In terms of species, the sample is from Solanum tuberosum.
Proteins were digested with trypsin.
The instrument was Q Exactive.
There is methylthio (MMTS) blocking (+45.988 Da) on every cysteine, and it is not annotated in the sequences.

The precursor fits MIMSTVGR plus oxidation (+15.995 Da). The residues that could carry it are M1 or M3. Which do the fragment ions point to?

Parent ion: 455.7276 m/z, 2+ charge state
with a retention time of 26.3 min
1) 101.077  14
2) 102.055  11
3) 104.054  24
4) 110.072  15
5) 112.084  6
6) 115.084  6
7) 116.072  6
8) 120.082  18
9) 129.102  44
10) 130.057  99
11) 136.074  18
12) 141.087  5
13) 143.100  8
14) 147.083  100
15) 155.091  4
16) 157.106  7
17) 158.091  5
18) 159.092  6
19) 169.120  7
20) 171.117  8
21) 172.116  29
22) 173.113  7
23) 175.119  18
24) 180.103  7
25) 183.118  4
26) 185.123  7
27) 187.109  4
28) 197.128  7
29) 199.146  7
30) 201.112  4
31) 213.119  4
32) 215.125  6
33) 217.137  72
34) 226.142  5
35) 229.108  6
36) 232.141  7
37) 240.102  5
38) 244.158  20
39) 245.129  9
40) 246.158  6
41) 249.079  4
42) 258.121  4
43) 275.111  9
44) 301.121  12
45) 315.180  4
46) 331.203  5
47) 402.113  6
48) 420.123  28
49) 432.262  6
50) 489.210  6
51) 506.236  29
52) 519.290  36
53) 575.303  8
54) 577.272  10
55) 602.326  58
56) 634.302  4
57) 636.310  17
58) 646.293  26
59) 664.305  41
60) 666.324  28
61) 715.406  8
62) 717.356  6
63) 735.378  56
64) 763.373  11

M3 accounts for b2 at 245.129 and y6 at 666.324, which M1 cannot do. M3 is the site: MIM[+15.9949]STVGR.

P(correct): 99%
Peaks accounted for: 175.12 y1; 232.14 y2; 331.20 y3; 432.26 y4; 519.29 y5; 666.32 y6; 245.13 b2; 157.11 y1-H2O; 158.09 y1-NH3; 602.33 y6-CH4SO; 715.41 y7-CH4SO; 217.14 a2; 104.05 immonium M